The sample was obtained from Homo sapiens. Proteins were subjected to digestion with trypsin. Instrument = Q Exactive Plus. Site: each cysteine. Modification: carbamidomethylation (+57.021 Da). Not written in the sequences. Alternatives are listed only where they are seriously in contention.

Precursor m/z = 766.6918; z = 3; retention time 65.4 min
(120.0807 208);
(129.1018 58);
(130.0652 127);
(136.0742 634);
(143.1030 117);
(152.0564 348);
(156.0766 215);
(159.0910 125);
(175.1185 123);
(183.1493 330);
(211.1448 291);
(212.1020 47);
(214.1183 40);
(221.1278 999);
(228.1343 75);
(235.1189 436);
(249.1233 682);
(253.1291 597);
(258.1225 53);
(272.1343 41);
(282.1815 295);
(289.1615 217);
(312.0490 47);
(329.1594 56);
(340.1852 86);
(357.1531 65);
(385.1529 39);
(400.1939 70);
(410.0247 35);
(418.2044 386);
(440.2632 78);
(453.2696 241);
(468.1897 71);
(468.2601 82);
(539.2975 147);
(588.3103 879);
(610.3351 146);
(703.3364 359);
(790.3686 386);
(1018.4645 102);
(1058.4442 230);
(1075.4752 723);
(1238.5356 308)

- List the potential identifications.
  TFMPIAWAAAYGNNSDGIENR
How sure: 0.99
Other candidates: none

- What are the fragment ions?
  120.0807 [imm. F], 136.0742 [imm. Y], 159.0910 [imm. W], 175.1185 [y1], 183.1493 [int PI-CO], 211.1448 [int PI], 214.1183 [int AAA], 221.1278 [a2], 249.1233 [b2], 258.1225 [int AW], 272.1343 [y2-NH3], 282.1815 [int PIA], 289.1615 [y2], 329.1594 [int AWA], 400.1939 [y3-H2O], 418.2044 [y3], 468.2601 [int PIAW], 539.2975 [int PIAWA], 588.3103 [y5], 610.3351 [int PIAWAA], 703.3364 [y6], 790.3686 [y7], 1058.4442 [y10-NH3], 1075.4752 [y10], 1238.5356 [y11]

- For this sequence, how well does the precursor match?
  Against the calculated m/z of 766.6918, the error is 0.0 ppm.